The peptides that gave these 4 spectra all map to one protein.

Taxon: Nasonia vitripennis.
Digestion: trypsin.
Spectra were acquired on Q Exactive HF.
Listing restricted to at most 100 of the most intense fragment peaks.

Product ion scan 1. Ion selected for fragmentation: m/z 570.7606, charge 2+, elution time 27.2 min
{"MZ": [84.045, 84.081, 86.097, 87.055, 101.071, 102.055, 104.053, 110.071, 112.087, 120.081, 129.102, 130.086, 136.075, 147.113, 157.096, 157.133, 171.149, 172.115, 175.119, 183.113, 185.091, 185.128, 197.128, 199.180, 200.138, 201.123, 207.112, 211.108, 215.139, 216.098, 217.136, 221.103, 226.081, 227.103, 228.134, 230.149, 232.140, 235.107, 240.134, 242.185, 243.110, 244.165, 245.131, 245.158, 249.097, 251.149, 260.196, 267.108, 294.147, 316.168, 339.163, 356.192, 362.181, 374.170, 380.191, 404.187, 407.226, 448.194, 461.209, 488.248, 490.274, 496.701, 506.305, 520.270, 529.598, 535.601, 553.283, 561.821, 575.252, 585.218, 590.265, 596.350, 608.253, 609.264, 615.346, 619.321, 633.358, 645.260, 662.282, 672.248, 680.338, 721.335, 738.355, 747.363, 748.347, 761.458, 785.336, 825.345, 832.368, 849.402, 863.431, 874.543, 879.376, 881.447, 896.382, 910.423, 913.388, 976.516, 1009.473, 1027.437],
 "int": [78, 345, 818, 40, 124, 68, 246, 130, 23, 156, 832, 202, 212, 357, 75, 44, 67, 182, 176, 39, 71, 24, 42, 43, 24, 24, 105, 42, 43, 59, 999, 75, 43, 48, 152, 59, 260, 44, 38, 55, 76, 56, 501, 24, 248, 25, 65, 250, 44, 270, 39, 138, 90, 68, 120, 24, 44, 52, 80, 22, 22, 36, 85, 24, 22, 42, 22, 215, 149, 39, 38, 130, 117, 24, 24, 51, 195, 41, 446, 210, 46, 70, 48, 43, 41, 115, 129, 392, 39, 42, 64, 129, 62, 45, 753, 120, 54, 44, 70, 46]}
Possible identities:
#1 MLAYSNGGDGR, near certain
Ion assignments:
imm L/I	86.097
imm N	87.055
imm M	104.053
imm R-NH3	112.087
imm Y	136.075
internal LA-CO	157.133
y1	175.119
internal LA	185.128
internal AY-CO	207.112
a2	217.136
y2	232.140
internal AY	235.107
b2	245.131
b3	316.168
y4	404.187
y5	461.209
y6	575.252
y7-NH3	645.260
y7	662.282
y8	825.345
y9	896.382
y10	1009.473
Further peaks fit a co-eluting peptide: INQISC[Carbamidomethyl]MM[Oxidation]K (2+, m/z 570.76): y1 147.113, b2 228.134, y2 294.147, b3 356.192, y4 585.218, y5 672.248, y6 785.336, y7 913.388, y8 1027.437

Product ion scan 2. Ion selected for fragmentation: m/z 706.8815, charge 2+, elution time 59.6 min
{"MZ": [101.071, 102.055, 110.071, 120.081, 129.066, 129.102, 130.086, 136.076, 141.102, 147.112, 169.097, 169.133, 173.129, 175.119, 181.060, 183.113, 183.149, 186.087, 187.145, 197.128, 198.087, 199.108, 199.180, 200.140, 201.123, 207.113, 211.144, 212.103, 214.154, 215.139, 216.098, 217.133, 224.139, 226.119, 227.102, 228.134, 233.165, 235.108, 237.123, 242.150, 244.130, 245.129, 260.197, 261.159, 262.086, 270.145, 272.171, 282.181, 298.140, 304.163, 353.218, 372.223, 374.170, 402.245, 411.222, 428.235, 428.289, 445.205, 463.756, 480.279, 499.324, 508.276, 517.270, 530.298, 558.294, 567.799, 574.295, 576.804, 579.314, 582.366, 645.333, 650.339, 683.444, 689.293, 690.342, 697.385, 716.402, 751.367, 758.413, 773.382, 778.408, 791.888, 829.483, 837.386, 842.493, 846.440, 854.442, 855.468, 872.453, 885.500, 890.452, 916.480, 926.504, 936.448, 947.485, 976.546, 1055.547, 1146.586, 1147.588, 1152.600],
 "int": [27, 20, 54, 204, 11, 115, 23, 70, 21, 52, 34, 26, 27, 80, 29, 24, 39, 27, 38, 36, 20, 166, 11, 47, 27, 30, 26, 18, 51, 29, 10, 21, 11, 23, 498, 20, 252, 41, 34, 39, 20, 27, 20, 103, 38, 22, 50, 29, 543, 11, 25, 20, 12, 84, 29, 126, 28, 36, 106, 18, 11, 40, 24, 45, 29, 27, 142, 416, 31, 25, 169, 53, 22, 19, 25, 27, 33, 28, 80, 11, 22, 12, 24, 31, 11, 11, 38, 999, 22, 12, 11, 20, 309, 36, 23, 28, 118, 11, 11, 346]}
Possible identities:
#1 IFPEAPIAGDQVR, near certain
Ion assignments:
imm Q	101.071
imm E	102.055
imm F	120.081
internal AG	129.066
internal AP-CO	141.102
internal AP	169.097
y1	175.119
internal PI-CO	183.149
internal PE-CO	199.108
internal QV-CO	200.140
internal PI	211.144
internal FP-CO	217.133
internal PE	227.102
internal QV	228.134
a2	233.165
internal IAG	242.150
internal FP	245.129
b2	261.159
internal API	282.181
internal PEA	298.140
internal APIA	353.218
internal FPE	374.170
y3	402.245
internal EAPI	411.222
y8++	428.235
internal FPEA	445.205
y9++	463.756
internal PEAPI	508.276
y4	517.270
a5	530.298
b5	558.294
y11-H2O++	567.799
y5	574.295
y11++	576.804
internal PEAPIA	579.314
y6	645.333
y12++	650.339
y7	758.413
y8	855.468
y9	926.504
y10	1055.547
y11	1152.600

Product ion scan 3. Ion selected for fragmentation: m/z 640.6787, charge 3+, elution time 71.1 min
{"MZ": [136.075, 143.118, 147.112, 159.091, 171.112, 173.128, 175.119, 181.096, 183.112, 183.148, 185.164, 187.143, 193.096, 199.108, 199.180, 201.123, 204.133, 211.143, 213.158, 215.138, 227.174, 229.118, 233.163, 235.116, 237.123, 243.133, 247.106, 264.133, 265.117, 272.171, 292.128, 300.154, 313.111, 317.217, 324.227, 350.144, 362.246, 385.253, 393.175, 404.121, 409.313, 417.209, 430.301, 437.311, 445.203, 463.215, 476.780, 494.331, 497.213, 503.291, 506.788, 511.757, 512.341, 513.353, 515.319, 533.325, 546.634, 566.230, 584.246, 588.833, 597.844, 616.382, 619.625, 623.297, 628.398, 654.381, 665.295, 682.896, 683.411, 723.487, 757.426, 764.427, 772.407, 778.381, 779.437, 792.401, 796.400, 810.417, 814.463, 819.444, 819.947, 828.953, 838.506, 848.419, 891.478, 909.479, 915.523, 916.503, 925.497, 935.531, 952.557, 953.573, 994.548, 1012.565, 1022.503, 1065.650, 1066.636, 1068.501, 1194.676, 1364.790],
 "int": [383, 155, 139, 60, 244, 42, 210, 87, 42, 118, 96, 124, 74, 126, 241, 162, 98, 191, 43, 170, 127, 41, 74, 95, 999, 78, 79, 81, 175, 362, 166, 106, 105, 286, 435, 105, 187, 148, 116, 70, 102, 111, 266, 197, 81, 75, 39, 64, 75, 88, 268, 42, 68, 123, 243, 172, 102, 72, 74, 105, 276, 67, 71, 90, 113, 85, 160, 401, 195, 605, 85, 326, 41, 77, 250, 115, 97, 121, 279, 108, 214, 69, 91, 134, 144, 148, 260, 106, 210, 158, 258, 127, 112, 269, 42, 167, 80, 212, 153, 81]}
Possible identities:
#1 TYQYGIEINDPLKIPR, near certain
Ion assignments:
imm Y	136.075
y1	175.119
a2	237.123
b2-H2O	247.106
b2	265.117
y2	272.171
internal GIE	300.154
y6++	362.246
y3	385.253
b3	393.175
internal YGIE	463.215
y8++	476.780
y4	513.353
y9++	533.325
y10-H2O++	588.833
y10++	597.844
y11++	654.381
y12++	682.896
y6	723.487
y13++	764.427
y14-H2O++	819.444
y14-NH3++	819.947
y7	838.506
y8-NH3	935.531
y8	952.557
y9	1065.650
y10	1194.676
y12	1364.790
Further peaks fit a co-eluting peptide: ILPHDFSVPTGELGPTLK (3+, m/z 641.02): y1 147.112, b2 227.174, b3 324.227, y5 515.319, y6 628.398, b7 810.417, y8 814.463, b8 909.479, y10 1012.565

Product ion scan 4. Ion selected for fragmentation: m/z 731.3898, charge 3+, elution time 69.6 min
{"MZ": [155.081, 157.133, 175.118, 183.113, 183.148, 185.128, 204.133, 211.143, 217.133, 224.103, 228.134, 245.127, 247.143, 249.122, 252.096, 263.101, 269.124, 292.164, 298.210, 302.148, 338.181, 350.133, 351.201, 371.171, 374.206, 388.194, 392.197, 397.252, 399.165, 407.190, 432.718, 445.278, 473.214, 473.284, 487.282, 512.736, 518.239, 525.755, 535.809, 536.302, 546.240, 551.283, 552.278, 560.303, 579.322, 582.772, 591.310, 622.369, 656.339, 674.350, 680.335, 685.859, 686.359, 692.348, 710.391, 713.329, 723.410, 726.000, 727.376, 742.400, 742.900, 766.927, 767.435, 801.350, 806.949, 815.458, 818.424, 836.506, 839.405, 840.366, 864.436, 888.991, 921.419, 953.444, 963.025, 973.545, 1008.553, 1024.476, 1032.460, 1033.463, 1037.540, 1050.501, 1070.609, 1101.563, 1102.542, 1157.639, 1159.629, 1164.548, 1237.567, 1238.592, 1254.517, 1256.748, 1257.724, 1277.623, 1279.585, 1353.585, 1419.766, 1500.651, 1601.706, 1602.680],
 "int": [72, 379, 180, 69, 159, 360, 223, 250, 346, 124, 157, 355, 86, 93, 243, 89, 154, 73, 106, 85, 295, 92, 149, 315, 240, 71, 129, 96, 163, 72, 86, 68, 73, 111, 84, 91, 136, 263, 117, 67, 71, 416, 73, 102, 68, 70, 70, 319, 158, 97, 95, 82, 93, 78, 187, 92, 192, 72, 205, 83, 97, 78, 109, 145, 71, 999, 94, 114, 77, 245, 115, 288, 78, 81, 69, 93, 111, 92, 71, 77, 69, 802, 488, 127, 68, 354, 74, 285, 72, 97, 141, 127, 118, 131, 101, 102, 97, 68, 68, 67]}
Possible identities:
#1 NGPFFPLYVSPHLTPQHLK, near certain
Ion assignments:
b3-NH3	252.096
b3	269.124
internal GPF	302.148
internal PLY	374.206
internal PFF	392.197
y3	397.252
b4-NH3	399.165
y8++	487.282
y9++	535.809
b5-NH3	546.240
internal PLYVS	560.303
y10++	579.322
y5	622.369
y12++	710.391
y6	723.410
y13++	766.927
y13++ isotope	767.435
y14-NH3++	806.949
y14++	815.458
y7	836.506
y15++	888.991
y8	973.545
y9	1070.609
y10	1157.639
y12	1419.766
Further peaks fit a co-eluting peptide: KYDALTFVDDC[Carbamidomethyl]HATGFFGK (3+, m/z 731.34): y2 204.133, b2 292.164, y3 351.201, b3 407.190, b5 591.310, y6 656.339, y7 727.376, y8 864.436, y11 1254.517, y12 1353.585, y13 1500.651, y14 1601.706

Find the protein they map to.
Contactin (A0A7M7Q6K3).

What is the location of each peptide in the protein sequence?
TYQYGIEINDPLKIPR (174-189), NGPFFPLYVSPHLTPQHLK (382-400), IFPEAPIAGDQVR (408-420), MLAYSNGGDGR (1170-1180).

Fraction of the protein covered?
5%, that is 59 of 1223 residues.